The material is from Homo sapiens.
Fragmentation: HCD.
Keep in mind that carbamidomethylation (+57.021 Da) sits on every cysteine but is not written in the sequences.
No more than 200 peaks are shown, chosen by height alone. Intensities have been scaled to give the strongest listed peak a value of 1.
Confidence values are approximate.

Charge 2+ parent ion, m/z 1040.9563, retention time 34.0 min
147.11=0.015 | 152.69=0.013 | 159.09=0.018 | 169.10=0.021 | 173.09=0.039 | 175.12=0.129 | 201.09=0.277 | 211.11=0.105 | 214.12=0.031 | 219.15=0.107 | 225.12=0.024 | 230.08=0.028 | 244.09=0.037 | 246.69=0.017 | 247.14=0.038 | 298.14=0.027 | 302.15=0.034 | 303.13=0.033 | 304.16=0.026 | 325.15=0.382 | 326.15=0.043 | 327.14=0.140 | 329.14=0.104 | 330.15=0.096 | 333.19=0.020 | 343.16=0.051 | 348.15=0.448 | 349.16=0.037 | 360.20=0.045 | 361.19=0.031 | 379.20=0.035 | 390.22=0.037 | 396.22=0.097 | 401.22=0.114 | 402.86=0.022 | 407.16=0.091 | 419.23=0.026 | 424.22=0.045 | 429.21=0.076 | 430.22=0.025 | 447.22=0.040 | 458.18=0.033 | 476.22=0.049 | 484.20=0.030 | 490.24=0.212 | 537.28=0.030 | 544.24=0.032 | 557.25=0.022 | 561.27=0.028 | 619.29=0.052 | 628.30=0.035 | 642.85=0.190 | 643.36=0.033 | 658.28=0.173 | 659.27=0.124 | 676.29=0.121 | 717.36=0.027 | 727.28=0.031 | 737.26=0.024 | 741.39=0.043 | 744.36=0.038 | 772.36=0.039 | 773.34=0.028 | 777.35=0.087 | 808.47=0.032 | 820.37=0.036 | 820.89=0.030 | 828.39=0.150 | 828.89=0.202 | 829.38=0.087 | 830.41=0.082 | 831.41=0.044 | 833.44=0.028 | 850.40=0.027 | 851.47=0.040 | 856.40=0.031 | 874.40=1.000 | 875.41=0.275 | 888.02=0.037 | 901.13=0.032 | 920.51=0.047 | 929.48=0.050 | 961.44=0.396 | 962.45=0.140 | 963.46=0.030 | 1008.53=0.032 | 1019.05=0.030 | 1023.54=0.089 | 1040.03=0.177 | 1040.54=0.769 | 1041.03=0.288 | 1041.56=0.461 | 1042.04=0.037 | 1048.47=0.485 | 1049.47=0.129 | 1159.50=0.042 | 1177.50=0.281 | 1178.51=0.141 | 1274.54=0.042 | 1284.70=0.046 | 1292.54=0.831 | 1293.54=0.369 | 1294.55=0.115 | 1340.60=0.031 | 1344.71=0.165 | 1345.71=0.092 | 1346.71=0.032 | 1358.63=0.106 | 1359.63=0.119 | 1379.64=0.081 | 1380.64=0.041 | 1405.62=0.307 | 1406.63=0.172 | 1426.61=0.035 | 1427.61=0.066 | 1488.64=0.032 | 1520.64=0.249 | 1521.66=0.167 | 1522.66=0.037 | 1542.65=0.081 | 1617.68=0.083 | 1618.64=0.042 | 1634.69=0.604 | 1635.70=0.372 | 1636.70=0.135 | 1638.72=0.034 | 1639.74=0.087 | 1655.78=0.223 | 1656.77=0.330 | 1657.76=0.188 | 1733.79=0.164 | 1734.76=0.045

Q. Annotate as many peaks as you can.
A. immonium W at 159.09 | a2 at 173.09 | y1 at 175.12 | b2 at 201.09 | int VN at 214.12 | int FV-28 at 219.15 | int ND at 230.08 | int FV at 247.14 | y2 at 304.16 | int VND at 329.14 | int NDI at 343.16 | b3 at 348.15 | b3+i at 349.16 | int FVN at 361.19 | a4 at 419.23 | b4-18 at 429.21 | b4-18+i at 430.22 | b4 at 447.22 | int FVND at 476.22 | y3 at 490.24 | b5-17 at 544.24 | b5 at 561.27 | y4 at 619.29 | b6-18 at 658.28 | b6-17 at 659.27 | b6 at 676.29 | y6 at 777.35 | y7-18 at 856.40 | y7 at 874.40 | y7+i at 875.41 | y8 at 961.44 | y9 at 1048.47 | y9+i at 1049.47 | y10-18 at 1159.50 | y10 at 1177.50 | y10+i at 1178.51 | y11 at 1292.54 | y11+i at 1293.54 | y11+2i at 1294.55 | y12 at 1405.62 | y12+i at 1406.63 | y13 at 1520.64 | y13+i at 1521.66 | y13+2i at 1522.66 | y14-17 at 1617.68 | y14 at 1634.69 | y14+i at 1635.70 | y14+2i at 1636.70

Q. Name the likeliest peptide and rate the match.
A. EAFVNDIDESSPGTEWER
Posterior probability: 0.99

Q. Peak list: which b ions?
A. b2, b3, b4, b5 and b6.

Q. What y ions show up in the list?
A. y1, y2, y3, y4, y6, y7, y8, y9, y10, y11, y12, y13 and y14.

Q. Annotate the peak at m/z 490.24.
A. m/z 490.24 is identified as y3, representing the last 3 residues (WER), charge 1+.